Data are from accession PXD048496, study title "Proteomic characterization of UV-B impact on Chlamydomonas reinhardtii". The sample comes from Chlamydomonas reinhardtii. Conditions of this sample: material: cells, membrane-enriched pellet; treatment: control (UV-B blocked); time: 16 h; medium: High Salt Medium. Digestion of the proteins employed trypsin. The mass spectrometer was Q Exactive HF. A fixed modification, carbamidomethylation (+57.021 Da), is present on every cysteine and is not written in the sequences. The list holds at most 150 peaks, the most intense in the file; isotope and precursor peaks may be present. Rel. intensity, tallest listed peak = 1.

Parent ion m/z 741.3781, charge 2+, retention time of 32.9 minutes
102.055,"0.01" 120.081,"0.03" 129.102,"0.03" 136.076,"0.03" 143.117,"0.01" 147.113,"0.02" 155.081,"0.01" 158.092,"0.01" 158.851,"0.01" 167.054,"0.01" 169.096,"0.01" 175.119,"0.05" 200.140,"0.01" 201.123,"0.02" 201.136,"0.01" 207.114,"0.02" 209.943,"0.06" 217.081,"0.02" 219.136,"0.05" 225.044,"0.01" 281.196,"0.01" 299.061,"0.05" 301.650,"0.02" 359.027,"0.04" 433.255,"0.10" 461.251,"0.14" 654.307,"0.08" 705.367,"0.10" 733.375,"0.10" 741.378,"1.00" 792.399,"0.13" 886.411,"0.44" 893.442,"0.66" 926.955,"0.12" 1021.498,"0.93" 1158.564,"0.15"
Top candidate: (-17.03)-QLVHQTSWGVSTR
Probability correct: 99%
Molecular formula: C65H100N20O20 | Taxon: Chlamydomonas reinhardtii | Observed mass: 1480.742 Da
What each peak is: 175.12 (y1), 705.37 (y6), 792.40 (y7), 893.44 (y8), 1021.50 (y9), 1158.56 (y10), 461.25 (b4), 158.09 (y1-NH3), 207.11 (b2-H2O), 433.26 (a4), 741.38 (parent 2+)